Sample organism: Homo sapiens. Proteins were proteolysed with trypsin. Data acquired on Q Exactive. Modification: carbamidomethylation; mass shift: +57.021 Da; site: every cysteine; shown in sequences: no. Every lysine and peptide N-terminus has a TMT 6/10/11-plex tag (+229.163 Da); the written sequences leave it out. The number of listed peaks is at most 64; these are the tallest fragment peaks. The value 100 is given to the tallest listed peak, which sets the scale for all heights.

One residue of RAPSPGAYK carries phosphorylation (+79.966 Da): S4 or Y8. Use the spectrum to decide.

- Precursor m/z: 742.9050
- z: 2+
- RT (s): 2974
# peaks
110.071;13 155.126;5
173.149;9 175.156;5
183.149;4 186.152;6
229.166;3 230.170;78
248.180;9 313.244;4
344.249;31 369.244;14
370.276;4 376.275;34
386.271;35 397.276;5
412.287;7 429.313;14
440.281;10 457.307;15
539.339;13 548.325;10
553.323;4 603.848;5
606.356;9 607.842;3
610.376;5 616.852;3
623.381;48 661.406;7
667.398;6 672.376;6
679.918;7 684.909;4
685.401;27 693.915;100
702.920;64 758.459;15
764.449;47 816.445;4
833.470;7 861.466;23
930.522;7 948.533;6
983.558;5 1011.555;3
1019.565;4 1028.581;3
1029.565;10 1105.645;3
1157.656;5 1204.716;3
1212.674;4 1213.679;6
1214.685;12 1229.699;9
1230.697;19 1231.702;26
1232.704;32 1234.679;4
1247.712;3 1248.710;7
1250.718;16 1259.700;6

On the basis of y2 at 539.339, y4 at 667.398 and y5 at 764.449, the site that fits is S4, not Y8. The peptide is RAPS[+79.9663]PGAYK, with the modification on S4.

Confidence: almost certain
Peak labels: 230.170 [whole tag] | 376.275 [y1] | 386.271 [b1] | 429.313 [a2] | 440.281 [b2-NH3] | 457.307 [b2] | 539.339 [y2] | 610.376 [y3] | 623.381 [b4-H3PO4] | 667.398 [y4] | 693.915 [precursor-H3PO4^2+] | 764.449 [y5] | 833.470 [y6-H3PO4] | 930.522 [y7-H3PO4] | 1011.555 [b8-H3PO4]